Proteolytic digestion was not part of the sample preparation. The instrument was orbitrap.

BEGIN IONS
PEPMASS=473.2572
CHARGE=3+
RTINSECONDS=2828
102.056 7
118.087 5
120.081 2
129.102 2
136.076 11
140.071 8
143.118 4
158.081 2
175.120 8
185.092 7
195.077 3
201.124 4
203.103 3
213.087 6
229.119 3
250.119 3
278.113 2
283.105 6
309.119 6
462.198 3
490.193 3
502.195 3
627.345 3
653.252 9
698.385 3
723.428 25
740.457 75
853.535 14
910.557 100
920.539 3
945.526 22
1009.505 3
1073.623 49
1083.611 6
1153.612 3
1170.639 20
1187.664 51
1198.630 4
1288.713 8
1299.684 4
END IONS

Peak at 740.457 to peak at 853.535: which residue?
The difference is 113.078, which corresponds to leucine or isoleucine (L/I), residue mass 113.084.

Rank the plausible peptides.
ETNYGIPQRALR, probability 0.99

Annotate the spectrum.
  102.06 a1
  136.08 Y immonium
  175.12 y1
  203.10 a2
  213.09 b2-H2O
  250.12 int(NY-CO)
  278.11 int(NY)
  490.19 b4-H2O
  723.43 y6-NH3
  740.46 y6
  853.54 y7
  910.56 y8
  1073.62 y9
  1170.64 y10-NH3
  1187.66 y10
  1288.71 y11